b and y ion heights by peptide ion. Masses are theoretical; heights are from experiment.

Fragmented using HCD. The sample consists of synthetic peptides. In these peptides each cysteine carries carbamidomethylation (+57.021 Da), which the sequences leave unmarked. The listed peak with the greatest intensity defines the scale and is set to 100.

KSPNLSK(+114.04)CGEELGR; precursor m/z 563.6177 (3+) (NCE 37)
157.097 : 5 <b3 2+>
175.119 : 12 <y1>
214.119 : 1 <b4 2+>
216.134 : 14 <b2>
232.140 : 21 <y2>
313.187 : 1 <b3>
345.224 : 33 <y3>
410.685 : 4 <y7 2+>
427.230 : 6 <b4>
435.246 : 2 <b7 2+>
474.267 : 42 <y4>
531.753 : 6 <y8 2+>
540.314 : 9 <b5>
575.269 : 6 <y9 2+>
603.310 : 24 <y5>
627.346 : 9 <b6>
631.812 : 5 <y10 2+>
660.331 : 100 <y6>
729.356 : 8 <b12 2+>
737.359 : 11 <y12 2+>
820.362 : 96 <y7>
869.484 : 2 <b7>
1062.500 : 11 <y8>
1149.532 : 23 <y9>
1262.616 : 8 <y10>
1376.659 : 4 <y11>

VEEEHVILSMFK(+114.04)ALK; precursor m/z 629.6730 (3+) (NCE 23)
147.113 : 29 <y1>
229.118 : 37 <b2>
260.197 : 11 <y2>
331.234 : 13 <y3>
360.724 : 11 <y5 2+>
362.169 : 10 <b6 2+>
418.711 : 19 <b7 2+>
426.244 : 15 <y6 2+>
469.760 : 31 <y7 2+>
475.253 : 18 <b8 2+>
518.769 : 16 <b9 2+>
526.302 : 17 <y8 2+>
573.372 : 31 <y4>
582.844 : 7 <y9 2+>
657.824 : 5 <b11 2+>
700.908 : 10 <y11 2+>
720.440 : 62 <y5>
723.331 : 25 <b6>
765.429 : 11 <y12 2+>
778.893 : 12 <b12 2+>
814.411 : 19 <b13 2+>
829.950 : 100 <y13 2+>
836.415 : 43 <b7>
851.481 : 32 <y6>
870.953 : 31 <b14 2+>
894.472 : 58 <y14 2+>
938.513 : 59 <y7>
949.499 : 32 <b8>
1036.531 : 24 <b9>
1051.597 : 24 <y8>
1164.681 : 5 <y9>
1314.640 : 7 <b11>

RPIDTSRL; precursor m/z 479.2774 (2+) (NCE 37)
132.102 : 27 <y1>
254.161 : 10 <b2>
401.227 : 27 <y7 2+>
413.730 : 47 <b7 2+>
476.283 : 73 <y4>
482.272 : 90 <b4>
583.320 : 16 <b5>
591.310 : 47 <y5>
670.352 : 35 <b6>
704.394 : 22 <y6>
801.446 : 100 <y7>

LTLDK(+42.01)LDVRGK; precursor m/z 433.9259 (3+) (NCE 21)
215.139 : 18 <b2>
230.156 : 4 <y4 2+>
429.264 : 7 <y7 2+>
459.304 : 2 <y4>
486.777 : 15 <y8 2+>
543.319 : 100 <y9 2+>
574.331 : 3 <y5>
593.843 : 72 <y10 2+>
687.415 : 2 <y6>
972.547 : 1 <y8>

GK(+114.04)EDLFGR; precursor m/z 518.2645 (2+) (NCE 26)
175.119 : 3 <y1>
232.140 : 16 <y2>
300.167 : 23 <b2>
379.209 : 19 <y3>
429.209 : 11 <b3>
489.754 : 44 <y7 2+>
492.293 : 16 <y4>
544.236 : 5 <b4>
607.320 : 34 <y5>
657.320 : 6 <b5>
736.362 : 100 <y6>
804.389 : 6 <b6>
861.410 : 1 <b7>

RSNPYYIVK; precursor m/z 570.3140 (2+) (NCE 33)
147.113 : 48 <y1>
228.122 : 5 <b4 2+>
246.181 : 41 <y2>
309.653 : 24 <b5 2+>
358.183 : 21 <b3>
359.265 : 7 <y3>
391.185 : 17 <b6 2+>
447.727 : 2 <b7 2+>
455.236 : 3 <b4>
522.329 : 4 <y4>
618.299 : 58 <b5>
781.363 : 100 <b6>
894.447 : 72 <b7>
993.515 : 22 <b8>

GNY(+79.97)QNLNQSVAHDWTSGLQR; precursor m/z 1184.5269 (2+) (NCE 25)
175.119 : 23 <y1>
303.178 : 8 <y2>
473.283 : 9 <y4>
543.160 : 8 <b4>
560.315 : 32 <y5>
657.203 : 6 <b5>
661.363 : 26 <y6>
770.287 : 18 <b6>
847.442 : 81 <y7>
884.330 : 13 <b7>
913.451 : 15 <y16 2+>
962.469 : 53 <y8>
977.480 : 19 <y17 2+>
1012.388 : 9 <b8>
1098.995 : 22 <y18 2+>
1099.528 : 60 <y9>
1170.565 : 100 <y10>
1198.489 : 16 <b10>
1356.666 : 34 <y12>
1406.585 : 15 <b12>
1484.724 : 14 <y13>
1521.612 : 30 <b13>
1598.767 : 21 <y14>

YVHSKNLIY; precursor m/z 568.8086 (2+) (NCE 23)
182.081 : 16 <y1>
263.139 : 7 <b2>
295.165 : 10 <y2>
400.198 : 12 <b3>
421.730 : 23 <b7 2+>
437.743 : 59 <y7 2+>
478.272 : 100 <b8 2+>
615.325 : 3 <b5>
650.387 : 3 <y5>
729.368 : 3 <b6>
737.419 : 12 <y6>
842.452 : 28 <b7>
874.478 : 18 <y7>
955.536 : 18 <b8>
973.547 : 1 <y8>

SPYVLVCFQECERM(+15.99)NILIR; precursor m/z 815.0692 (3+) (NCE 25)
175.119 : 5 <y1>
185.092 : 13 <b2>
348.155 : 36 <b3>
447.224 : 27 <b4>
560.308 : 17 <b5>
610.816 : 3 <y9 2+>
659.376 : 5 <b6>
675.337 : 3 <y10 2+>
739.366 : 8 <y11 2+>
812.900 : 9 <y12 2+>
892.916 : 54 <y13 2+>
942.450 : 75 <y14 2+>
998.992 : 100 <y15 2+>
1048.526 : 37 <y16 2+>
1130.058 : 25 <y17 2+>

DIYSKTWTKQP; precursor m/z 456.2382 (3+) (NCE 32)
116.071 : 100 <y1>
229.118 : 24 <b2>
244.129 : 7 <y2>
372.224 : 5 <y3>
392.182 : 1 <b3>
444.751 : 5 <y7 2+>
473.272 : 6 <y4>
488.267 : 9 <y8 2+>
562.293 : 2 <b9 2+>
569.798 : 19 <y9 2+>
626.340 : 1 <y10 2+>
659.351 : 2 <y5>
708.356 : 1 <b6>
760.399 : 4 <y6>
888.494 : 2 <y7>